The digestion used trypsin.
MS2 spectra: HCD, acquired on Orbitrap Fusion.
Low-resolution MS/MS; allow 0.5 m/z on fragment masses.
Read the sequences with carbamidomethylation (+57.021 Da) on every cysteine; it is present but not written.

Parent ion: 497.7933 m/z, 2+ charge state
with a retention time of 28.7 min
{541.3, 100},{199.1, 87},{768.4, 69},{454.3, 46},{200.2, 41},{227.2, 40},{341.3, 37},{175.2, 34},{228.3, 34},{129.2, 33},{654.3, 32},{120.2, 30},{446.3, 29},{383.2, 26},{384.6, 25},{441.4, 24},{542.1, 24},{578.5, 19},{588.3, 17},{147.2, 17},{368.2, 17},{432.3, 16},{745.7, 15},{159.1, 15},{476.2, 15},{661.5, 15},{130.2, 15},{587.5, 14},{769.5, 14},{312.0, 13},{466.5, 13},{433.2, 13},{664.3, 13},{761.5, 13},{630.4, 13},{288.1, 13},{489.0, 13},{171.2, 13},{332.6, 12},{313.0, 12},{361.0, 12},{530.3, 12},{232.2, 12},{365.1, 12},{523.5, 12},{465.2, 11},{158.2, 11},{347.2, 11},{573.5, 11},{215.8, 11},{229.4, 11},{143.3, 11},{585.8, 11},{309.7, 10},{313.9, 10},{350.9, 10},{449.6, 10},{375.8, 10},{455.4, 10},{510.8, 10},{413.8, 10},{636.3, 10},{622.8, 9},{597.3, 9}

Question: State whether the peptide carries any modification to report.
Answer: No, there is none to report.

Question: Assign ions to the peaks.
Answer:
y1-NH3: 158.2
y1: 175.2
a2: 199.1
b2: 227.2
b3: 341.3
y3: 383.2
y8^2+: 441.4
y4 or b4: 454.3
p-H2O^2+: 489.0
y5: 541.3
y5 M+1: 542.1
y6: 654.3
y7: 768.4
y7 M+1: 769.5

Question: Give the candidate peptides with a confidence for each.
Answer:
  LLNLSAAHR (confidence 99%)